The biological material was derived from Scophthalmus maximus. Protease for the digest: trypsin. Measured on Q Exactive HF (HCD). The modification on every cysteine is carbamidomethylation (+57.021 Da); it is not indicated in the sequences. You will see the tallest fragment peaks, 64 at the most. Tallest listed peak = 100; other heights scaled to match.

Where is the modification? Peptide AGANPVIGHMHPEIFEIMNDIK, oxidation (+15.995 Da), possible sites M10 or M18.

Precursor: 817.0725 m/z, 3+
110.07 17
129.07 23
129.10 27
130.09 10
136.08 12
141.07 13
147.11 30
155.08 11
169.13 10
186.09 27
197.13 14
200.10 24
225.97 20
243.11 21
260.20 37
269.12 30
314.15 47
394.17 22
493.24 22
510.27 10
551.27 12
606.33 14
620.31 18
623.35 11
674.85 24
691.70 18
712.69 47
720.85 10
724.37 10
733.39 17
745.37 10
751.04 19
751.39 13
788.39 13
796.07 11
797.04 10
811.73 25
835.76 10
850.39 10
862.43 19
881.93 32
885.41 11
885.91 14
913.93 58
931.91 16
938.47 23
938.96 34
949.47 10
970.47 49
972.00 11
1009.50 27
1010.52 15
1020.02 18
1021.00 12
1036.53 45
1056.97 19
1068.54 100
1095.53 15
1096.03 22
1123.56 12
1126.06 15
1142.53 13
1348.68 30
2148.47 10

Result: site M10, AGANPVIGHM(ox)HPEIFEIMNDIK. Supporting ion data: y11++ at 674.85, y8+ at 1009.50 and y11+ at 1348.68. Fit: M10, not M18.

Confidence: 0.99
Explained peaks: y1+ (147.11); y2+ (260.20); y5+ (620.31); y6+ (733.39); y7+ (862.43); y8+ (1009.50); y11+ (1348.68); y11++ (674.85); y14++ (885.41); y15++ (913.93); y16++ (970.47); y17++ (1020.02); y18++ (1068.54); b2+ (129.07); b3+ (200.10); b4+ (314.15); b6+ (510.27); b7+ (623.35); b11++ (551.27); b14++ (720.85); b20++ (1095.53); y1-H2O+ (129.10); y1-NH3+ (130.09); y15-CH4SO++ (881.93); y16-CH4SO++ (938.47); y18-CH4SO++ (1036.53); b5-NH3+ (394.17); b6-NH3+ (493.24); b7-NH3+ (606.33); b16-NH3++ (850.39); internal PV-CO (169.13); internal AN (186.09); internal PV (197.13); internal GAN (243.11); imm. H (110.07); y14++ 13C (885.91); b20++ 13C (1096.03)